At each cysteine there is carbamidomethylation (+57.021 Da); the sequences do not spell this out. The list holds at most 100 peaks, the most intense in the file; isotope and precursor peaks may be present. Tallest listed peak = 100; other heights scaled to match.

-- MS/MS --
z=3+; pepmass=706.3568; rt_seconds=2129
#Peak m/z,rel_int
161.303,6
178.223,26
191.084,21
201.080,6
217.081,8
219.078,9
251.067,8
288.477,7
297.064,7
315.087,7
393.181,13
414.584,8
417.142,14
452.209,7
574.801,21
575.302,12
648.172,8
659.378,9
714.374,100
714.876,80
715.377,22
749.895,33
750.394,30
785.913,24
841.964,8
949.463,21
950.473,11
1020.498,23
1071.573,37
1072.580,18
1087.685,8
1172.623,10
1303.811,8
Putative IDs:
#1 SMSELAAPGTTPSLDEVRQK, probability 90%
Modifications: none; Monoisotopic mass: 2116.0470 Da; Error: +0.7 ppm; Backbone bonds with an ion: 7 of 19; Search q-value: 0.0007; From protein: 35 kDa protein (MSMEG_2695, A0QVU2); Measured neutral mass: 2116.049 Da; Order not shown by the fragments: S1-M2, S3-E4, L5-A6, P8-T10, P12-D15, E16-K20
Matched peaks:
659.378: y5
1071.573: y9
1172.623: y10
714.374: y13++
749.895: y14++
841.964: y16++
219.078: b2
417.142: b4-H2O
191.084: a2
217.081: internal SE
714.876: y13++ isotope
715.377: y13++ 2nd isotope
750.394: y14++ isotope
1072.580: y9 isotope

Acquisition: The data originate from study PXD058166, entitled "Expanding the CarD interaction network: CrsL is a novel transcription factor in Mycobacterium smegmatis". Sample organism: Mycolicibacterium smegmatis. Experimental condition: material: cells; genotype: wild type (untagged); time: exponential phase (6 h); medium: Middlebrook 7H9 with 0.2% glycerol and 0.05% Tween 80; extract: anti-FLAG immunoprecipitation eluate. The proteins had been digested by trypsin. Measured on Orbitrap Fusion Lumos (HCD).